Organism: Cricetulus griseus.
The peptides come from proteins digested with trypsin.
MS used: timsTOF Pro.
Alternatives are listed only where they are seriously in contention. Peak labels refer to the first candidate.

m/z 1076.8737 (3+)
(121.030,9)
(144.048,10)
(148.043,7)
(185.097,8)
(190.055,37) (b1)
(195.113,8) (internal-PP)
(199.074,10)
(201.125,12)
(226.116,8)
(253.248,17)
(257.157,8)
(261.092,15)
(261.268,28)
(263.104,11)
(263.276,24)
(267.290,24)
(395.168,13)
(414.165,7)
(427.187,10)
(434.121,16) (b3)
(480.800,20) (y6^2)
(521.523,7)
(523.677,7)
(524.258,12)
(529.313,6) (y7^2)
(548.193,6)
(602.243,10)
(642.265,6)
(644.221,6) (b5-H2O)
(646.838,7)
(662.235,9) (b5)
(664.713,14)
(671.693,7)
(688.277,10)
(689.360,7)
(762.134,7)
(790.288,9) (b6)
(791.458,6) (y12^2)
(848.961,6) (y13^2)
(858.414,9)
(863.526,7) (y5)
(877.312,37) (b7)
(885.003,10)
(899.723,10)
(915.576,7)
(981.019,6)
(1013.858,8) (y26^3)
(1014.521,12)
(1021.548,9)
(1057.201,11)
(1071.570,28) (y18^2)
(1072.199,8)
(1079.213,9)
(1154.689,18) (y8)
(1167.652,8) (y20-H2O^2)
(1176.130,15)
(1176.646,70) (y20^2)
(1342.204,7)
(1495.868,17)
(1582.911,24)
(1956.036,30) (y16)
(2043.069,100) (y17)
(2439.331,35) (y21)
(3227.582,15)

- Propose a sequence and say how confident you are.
  (ac)-M(ox)EDLDQSPLVSSTADSPSRPPPPPAFK(tmtpro) 99%